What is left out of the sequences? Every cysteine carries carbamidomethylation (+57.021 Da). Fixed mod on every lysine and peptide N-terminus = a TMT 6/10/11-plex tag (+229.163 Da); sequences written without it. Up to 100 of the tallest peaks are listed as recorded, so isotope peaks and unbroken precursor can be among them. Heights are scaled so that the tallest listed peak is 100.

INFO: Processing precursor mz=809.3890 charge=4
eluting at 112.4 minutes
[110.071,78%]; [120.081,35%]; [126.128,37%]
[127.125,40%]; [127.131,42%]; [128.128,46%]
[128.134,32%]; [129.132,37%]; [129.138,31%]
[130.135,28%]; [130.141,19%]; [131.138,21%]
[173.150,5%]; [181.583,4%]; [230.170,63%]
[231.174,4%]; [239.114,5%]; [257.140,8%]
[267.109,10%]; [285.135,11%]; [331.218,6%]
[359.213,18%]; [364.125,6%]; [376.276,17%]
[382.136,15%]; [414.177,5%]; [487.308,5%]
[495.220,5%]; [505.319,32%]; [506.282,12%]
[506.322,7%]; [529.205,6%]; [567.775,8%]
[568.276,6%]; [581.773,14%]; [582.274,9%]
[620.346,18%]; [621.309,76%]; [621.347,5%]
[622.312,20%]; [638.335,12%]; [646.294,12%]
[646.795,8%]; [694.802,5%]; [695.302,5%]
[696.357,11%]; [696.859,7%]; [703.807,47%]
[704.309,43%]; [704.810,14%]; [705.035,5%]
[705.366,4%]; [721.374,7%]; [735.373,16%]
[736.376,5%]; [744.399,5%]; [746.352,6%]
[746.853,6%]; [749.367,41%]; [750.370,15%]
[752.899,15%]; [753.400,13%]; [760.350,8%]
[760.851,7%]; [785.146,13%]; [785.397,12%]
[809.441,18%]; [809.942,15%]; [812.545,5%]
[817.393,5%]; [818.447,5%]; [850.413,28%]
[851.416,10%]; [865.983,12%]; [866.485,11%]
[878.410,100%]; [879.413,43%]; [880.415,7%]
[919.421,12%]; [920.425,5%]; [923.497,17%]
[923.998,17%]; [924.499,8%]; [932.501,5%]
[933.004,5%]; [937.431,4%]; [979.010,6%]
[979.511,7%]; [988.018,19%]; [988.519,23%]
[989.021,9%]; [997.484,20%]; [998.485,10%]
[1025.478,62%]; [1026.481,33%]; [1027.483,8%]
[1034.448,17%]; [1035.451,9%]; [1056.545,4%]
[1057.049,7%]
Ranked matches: {"EFDQEFHEDILLKDS[Phospho]DDDEK": "99%"}
Modified residues: phosphorylation on S15; Monoisotopic mass: 3233.5262 Da; Matched intensity: 91%; Bonds covered: 14 of 19; Organism: Plasmodium falciparum; Neutral mass: 3233.527 Da
Marked peaks:
| m/z | ion |
|---|---|
| 376.276 | y1 |
| 505.319 | y2 |
| 620.346 | y3 |
| 735.373 | y4 |
| 359.213 | b1 |
| 506.282 | b2 |
| 621.309 | b3 |
| 749.367 | b4 |
| 878.410 | b5 |
| 1025.478 | b6 |
| 581.773 | b7++ |
| 646.294 | b8++ |
| 703.807 | b9++ |
| 760.350 | b10++ |
| 487.308 | y2-H2O |
| 919.421 | y6-H3PO4 |
| 1034.448 | y7-H3PO4 |
| 696.357 | y8-H3PO4++ |
| 752.899 | y9-H3PO4++ |
| 865.983 | y11-H3PO4++ |
| 923.497 | y12-H3PO4++ |
| 988.018 | y13-H3PO4++ |
| 1056.545 | y14-H3PO4++ |
| 694.802 | b9-H2O++ |
| 331.218 | a1 |
| 721.374 | a4 |
| 850.413 | a5 |
| 997.484 | a6 |
| 239.114 | HE-CO internal |
| 257.140 | FH-CO internal |
| 267.109 | HE internal |
| 285.135 | FH internal |
| 364.125 | HED-H2O internal |
| 382.136 | HED internal |
| 414.177 | EFH internal |
| 495.220 | HEDI internal |
| 529.205 | FHED internal |
| 110.071 | imm H |
| 120.081 | imm F |
| 230.170 | tag ion |
| 126.128 | tag reporter |
| 127.125 | tag reporter |
| 127.131 | tag reporter |
| 128.128 | tag reporter |
| 128.134 | tag reporter |
| 129.132 | tag reporter |
| 129.138 | tag reporter |
| 130.135 | tag reporter |
| 130.141 | tag reporter |
| 131.138 | tag reporter |
| 231.174 | tag ion iso1 |
| 506.322 | y2 iso1 |
| 582.274 | b7++ iso1 |
| 621.347 | y3 iso1 |
| 622.312 | b3 iso1 |
| 646.795 | b8++ iso1 |
| 695.302 | b9-H2O++ iso1 |
| 696.859 | y8-H3PO4++ iso1 |
| 704.309 | b9++ iso1 |
| 704.810 | b9++ iso2 |
| 736.376 | y4 iso1 |
| 750.370 | b4 iso1 |
| 753.400 | y9-H3PO4++ iso1 |
| 760.851 | b10++ iso1 |
| 851.416 | a5 iso1 |
| 866.485 | y11-H3PO4++ iso1 |
| 879.413 | b5 iso1 |
| 880.415 | b5 iso2 |
| 920.425 | y6-H3PO4 iso1 |
| 923.998 | y12-H3PO4++ iso1 |
| 924.499 | y12-H3PO4++ iso2 |
| 988.519 | y13-H3PO4++ iso1 |
| 989.021 | y13-H3PO4++ iso2 |
| 998.485 | a6 iso1 |
| 1026.481 | b6 iso1 |
| 1027.483 | b6 iso2 |
| 1035.451 | y7-H3PO4 iso1 |
| 1057.049 | y14-H3PO4++ iso1 |

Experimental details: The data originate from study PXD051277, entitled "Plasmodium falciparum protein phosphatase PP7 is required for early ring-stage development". Material from Plasmodium falciparum 3D7 was analysed. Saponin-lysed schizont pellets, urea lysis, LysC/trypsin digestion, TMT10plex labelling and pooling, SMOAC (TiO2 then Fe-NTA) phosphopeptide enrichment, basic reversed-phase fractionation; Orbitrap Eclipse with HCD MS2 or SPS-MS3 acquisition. Recorded for this sample: strain: 3D7 DiCre PP7-HA:loxP; material: schizonts (saponin-lysed parasite pellet); medium: RPMI 1640 with Albumax II in human erythrocytes; extract: SMOAC phosphopeptide enrichment, basic reversed-phase fractionation; tmt channels: vehicle (DMSO) vs rapamycin-induced PP7 disruption, 5 each; fraction: fraction 4. The proteins underwent trypsin digestion. The measurements used Orbitrap Eclipse as the mass spectrometer and HCD for fragmentation.